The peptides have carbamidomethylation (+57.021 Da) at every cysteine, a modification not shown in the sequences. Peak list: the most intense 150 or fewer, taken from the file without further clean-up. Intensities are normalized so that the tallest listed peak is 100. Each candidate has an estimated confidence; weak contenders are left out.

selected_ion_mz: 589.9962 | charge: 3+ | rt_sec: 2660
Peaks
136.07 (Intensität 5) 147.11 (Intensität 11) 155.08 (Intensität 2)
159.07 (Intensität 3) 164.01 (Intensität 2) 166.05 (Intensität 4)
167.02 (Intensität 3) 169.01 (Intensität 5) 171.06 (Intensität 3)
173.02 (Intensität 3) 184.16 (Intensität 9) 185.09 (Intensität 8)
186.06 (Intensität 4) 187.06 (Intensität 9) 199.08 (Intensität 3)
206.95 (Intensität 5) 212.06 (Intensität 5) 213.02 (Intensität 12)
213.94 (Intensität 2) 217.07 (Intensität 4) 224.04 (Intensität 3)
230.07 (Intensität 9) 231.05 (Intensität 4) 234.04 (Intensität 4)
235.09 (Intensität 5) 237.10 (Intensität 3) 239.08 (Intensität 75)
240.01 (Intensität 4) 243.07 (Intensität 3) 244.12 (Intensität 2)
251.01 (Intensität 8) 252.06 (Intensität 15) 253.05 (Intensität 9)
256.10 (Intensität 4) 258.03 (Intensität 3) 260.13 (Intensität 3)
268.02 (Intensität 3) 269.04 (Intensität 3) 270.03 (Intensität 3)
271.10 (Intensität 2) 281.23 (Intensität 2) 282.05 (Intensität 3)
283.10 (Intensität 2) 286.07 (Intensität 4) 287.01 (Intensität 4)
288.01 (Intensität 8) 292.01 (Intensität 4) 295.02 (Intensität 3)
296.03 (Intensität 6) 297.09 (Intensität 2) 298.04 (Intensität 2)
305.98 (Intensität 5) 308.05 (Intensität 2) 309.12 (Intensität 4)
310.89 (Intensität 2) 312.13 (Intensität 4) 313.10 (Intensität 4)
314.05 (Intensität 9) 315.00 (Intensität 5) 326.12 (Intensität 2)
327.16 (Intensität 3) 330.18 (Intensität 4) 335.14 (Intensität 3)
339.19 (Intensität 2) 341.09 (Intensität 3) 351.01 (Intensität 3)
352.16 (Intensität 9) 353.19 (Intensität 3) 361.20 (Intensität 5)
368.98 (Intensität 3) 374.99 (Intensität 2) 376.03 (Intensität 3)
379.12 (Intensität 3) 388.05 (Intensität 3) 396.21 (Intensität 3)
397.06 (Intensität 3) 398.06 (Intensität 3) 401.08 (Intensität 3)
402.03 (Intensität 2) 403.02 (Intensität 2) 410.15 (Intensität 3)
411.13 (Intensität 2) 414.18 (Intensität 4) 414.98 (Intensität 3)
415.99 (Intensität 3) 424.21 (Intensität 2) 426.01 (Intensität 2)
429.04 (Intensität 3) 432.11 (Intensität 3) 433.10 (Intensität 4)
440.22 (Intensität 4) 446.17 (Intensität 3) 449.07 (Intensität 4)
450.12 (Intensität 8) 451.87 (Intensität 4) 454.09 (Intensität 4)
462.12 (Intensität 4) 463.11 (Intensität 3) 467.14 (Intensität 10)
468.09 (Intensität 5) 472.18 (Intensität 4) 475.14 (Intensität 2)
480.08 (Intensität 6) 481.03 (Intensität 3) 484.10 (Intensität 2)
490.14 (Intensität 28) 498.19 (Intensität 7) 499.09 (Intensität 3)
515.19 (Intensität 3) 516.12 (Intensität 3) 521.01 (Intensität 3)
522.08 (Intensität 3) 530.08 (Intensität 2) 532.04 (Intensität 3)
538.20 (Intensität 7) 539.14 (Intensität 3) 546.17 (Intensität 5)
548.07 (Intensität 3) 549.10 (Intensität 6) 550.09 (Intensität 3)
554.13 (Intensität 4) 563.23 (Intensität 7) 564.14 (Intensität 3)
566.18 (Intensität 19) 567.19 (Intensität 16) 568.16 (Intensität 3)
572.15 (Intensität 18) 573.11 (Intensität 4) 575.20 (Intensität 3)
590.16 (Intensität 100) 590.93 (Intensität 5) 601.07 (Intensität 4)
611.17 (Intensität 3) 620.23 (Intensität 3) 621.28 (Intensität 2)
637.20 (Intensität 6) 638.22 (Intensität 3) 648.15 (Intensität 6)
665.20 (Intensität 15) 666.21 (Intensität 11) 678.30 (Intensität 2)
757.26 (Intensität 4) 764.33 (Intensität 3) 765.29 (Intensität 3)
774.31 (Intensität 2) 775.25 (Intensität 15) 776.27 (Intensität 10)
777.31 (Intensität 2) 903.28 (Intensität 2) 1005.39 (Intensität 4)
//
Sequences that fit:
- HNGTGVVVTKPN[+0.9840]TTTLK | 0.95
Mods: deamidation on N12
Elemental formula: C76H130N22O26
Cleavages seen: 13 of 16
From protein: Uncharacterized protein ORF70 (ORF70, F1D192)
Position in protein: 197-213
Precursor neutral mass: 1766.967 Da
Stretches of unproven order: H1-N2, T9-K10
Assigned peaks: 147.11 -> y1; 260.13 -> y2; 361.20 -> y3; 563.23 -> y5; 678.30 -> y6; 775.25 -> y7; 252.06 -> b2; 309.12 -> b3; 410.15 -> b4; 467.14 -> b5; 566.18 -> b6; 665.20 -> b7; 764.33 -> b8; 450.12 -> b5-NH3; 549.10 -> b6-NH3; 538.20 -> a6; 550.09 -> b6-NH3 iso1; 564.14 -> y5 iso1

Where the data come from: The study covers Vibrio cholerae O1 biovar El Tor str. N16961 and Vibrio phage ICP1_2006_E. Virions purified by micellar extraction, centrifugation and gel filtration; pooled fractions run on SDS-PAGE, lanes cut and trypsin digested in gel; nanoLC C18 140-min gradient, Orbitrap Fusion Lumos data-dependent top-20 MS/MS; PEAKS search. Conditions of this sample: strain: ICP1_2006_Dha_E deltaCRISPR deltacas2-3; material: purified ICP1 virions; genotype: PLE-negative host; treatment: infection with ICP1_2006_Dha_E deltaCRISPR deltacas2-3 at MOI 2.5. enzyme=trypsin. Fragmentation was carried out by HCD, with Orbitrap Fusion Lumos as the instrument. The fragment scans are low resolution (about ±0.5 m/z).